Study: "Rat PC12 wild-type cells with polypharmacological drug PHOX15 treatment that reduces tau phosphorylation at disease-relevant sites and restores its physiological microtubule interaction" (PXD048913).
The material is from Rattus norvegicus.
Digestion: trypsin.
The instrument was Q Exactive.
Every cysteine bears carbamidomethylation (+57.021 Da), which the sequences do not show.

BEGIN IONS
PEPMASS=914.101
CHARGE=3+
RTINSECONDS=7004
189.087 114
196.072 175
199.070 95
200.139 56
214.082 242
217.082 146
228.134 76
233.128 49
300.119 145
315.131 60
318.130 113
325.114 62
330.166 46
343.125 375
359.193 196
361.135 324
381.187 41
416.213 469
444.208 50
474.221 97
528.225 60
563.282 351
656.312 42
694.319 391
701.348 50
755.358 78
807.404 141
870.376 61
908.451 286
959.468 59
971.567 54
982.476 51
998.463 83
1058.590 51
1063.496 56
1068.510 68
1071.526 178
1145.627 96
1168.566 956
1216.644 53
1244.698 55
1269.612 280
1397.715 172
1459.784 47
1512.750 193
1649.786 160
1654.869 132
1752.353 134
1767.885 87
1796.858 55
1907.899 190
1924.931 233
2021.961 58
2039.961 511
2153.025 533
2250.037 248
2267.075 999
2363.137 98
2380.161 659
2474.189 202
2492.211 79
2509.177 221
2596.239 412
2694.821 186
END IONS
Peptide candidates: {"[Carbamyl]-TSELNLDQFHDKTPYTIMFGPDK": "fair"}
Labelled peaks: y19 (2267.075) | y10 (1168.566) | y20 (2380.161) | y18 (2153.025) | y17 (2039.961) | y4 (416.213) | y22 (2596.239) | y6 (694.319) | b3-H2O (343.125) | y5 (563.282) | b3 (361.135) | y8 (908.451) | y11 (1269.612) | y19-NH3 (2250.037) | b2-H2O (214.082) | y16 (1924.931) | y21 (2509.177) | y3 (359.193) | y13 (1512.750) | y16-NH3 (1907.899) | y9 (1071.526) | y12 (1397.715) | y14 (1649.786) | int(SE) (217.082) | y7 (807.404) | int(SE-CO) (189.087) | y20-NH3 (2363.137) | b4 (474.221) | int(SE-H2O) (199.070) | y21-NH3 (2492.211) | int(LN) (228.134) | y18-NH3^2+ (1068.510) | y17-H2O (2021.961) | int(LN-CO) (200.139) | y15 (1796.858) | int(SELN) (444.208) | b6 (701.348) | int(SEL) (330.166) | int(HDK) (381.187)